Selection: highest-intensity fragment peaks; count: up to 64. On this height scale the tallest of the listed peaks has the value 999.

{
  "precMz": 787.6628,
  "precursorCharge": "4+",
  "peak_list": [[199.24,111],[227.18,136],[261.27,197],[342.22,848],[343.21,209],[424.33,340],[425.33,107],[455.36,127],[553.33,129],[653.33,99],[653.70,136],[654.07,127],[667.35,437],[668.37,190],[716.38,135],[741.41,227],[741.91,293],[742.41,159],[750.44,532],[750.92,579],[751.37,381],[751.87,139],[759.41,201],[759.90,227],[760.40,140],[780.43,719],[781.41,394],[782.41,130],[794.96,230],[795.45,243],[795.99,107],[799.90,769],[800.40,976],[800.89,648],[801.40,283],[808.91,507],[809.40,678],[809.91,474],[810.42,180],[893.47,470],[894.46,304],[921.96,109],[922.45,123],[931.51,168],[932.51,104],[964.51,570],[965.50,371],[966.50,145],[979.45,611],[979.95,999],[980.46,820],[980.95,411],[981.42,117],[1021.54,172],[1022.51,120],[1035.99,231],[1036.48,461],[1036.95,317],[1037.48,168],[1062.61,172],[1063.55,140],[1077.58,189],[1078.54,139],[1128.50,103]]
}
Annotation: 261.27 y3; 424.33 y4; 425.33 y4 iso1; 553.33 y5; 653.33 y12^2+ or b18^3+; 667.35 y6; 668.37 y6 iso1; 750.44 b14-H2O^2+; 759.41 b14^2+; 780.43 y7; 781.41 y7 iso1; 809.40 b15^2+; 893.47 y8; 894.46 y8 iso1; 921.96 b17^2+; 931.51 b8; 932.51 b8 iso1; 964.51 y9; 965.50 y9 iso1; 979.95 b18^2+; 1036.48 b19^2+; 1062.61 b9; 1063.55 b9 iso1; 1077.58 y10; 1078.54 y10 iso1
Peptide matches: {"RLPNTHLVMHGSSSVPEDLLAIINEYGGK": "almost certain"}
Modifications: none
Chemical formula: C138H223N39O43S
Explained intensity: 41%
Bond coverage: 14 of 28
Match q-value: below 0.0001
Protein match: Fructose-1,6-bisphosphate aldolase (Tery_4099, Q10XB7)
Precursor neutral mass: 3146.622 Da
Order not fixed by the main ion series: R1-V8, H10-S14, P16-E17, G27-K29

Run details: Derived from Trichodesmium erythraeum IMS101. The sample: strain: IMS101. The proteins were cleaved with trypsin. Spectra from Orbitrap Fusion. Low-resolution MS/MS; allow 0.5 m/z on fragment masses.